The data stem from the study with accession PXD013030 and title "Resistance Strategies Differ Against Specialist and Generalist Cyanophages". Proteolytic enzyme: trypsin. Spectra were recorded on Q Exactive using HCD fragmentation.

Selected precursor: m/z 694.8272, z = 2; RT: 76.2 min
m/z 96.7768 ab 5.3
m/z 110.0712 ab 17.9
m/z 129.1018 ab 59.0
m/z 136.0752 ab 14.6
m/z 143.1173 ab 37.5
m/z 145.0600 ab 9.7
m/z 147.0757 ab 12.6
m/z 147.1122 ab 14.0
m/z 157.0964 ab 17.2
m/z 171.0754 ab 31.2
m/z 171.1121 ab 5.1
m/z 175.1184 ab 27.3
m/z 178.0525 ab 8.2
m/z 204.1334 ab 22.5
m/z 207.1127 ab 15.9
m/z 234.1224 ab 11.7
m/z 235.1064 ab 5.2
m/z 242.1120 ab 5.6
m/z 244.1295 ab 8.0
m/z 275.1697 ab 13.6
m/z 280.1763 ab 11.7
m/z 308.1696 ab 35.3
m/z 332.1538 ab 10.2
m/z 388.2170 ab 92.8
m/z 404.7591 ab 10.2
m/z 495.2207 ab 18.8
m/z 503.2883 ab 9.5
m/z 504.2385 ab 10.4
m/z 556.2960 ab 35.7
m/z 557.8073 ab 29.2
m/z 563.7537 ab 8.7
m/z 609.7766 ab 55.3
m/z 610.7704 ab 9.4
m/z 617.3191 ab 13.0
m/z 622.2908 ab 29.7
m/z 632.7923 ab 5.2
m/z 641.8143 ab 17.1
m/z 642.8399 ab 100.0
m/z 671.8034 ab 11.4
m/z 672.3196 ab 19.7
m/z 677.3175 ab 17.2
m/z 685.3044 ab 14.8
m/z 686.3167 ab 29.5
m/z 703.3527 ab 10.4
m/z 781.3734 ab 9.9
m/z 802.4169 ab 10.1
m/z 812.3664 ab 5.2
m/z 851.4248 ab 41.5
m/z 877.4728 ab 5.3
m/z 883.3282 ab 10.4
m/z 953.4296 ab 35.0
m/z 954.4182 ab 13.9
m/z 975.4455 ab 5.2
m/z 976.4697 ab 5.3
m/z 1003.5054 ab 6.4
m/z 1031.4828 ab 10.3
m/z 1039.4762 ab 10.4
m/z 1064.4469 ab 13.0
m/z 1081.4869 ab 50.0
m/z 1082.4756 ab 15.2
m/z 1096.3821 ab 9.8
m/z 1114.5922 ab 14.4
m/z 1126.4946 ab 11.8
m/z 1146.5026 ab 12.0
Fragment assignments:
  609.7766 y10++
  1081.4869 y9
  143.1173 a1
  308.1696 b2
  953.4296 y8
  686.3167 prec-NH3++
  175.1184 y1
  110.0712 Imm-H
  136.0752 Imm-Y
  280.1763 a2
  781.3734 y6
  503.2883 y4
  171.1121 b1
Putative peptide: [Carbamidomethyl]-LHQGDYDQVTR [80%]